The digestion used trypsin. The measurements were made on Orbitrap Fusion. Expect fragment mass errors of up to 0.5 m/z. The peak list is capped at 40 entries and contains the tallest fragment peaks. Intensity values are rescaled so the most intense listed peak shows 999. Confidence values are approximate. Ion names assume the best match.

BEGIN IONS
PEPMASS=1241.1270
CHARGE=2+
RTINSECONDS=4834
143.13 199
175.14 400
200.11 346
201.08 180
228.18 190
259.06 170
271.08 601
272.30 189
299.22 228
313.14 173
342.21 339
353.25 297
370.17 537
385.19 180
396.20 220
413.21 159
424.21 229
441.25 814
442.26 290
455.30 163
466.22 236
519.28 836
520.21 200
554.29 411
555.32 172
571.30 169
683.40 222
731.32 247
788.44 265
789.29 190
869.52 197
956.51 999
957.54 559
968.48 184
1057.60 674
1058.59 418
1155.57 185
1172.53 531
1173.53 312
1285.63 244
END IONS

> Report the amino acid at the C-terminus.
It is arginine (R).

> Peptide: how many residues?
The peptide is 25 residues long.

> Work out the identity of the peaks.
175.14: y(1), 519.28: y(5), 731.32: y(7), 788.44: y(8), 956.51: y(10), 1057.60: y(11), 1172.53: y(12), 1285.63: y(13), 143.13: b(2), 271.08: b(3), 370.17: b(4), 441.25: b(5), 554.29: b(6), 683.40: b(7), 869.52: b(9), 968.48: b(10), 1155.57: y(12)-17, 353.25: b(4)-17, 424.21: b(5)-17, 342.21: a(4), 413.21: a(5), 442.26: b(5)+i, 520.21: y(5)+i, 555.32: b(6)+i, 957.54: y(10)+i, 1058.59: y(11)+i, 1173.53: y(12)+i

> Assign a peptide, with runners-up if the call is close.
1. AAQVAIEEGVVELDTPAGPDGSTVR (almost certain)

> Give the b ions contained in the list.
b2, b3, b4, b5, b6, b7, b9 and b10.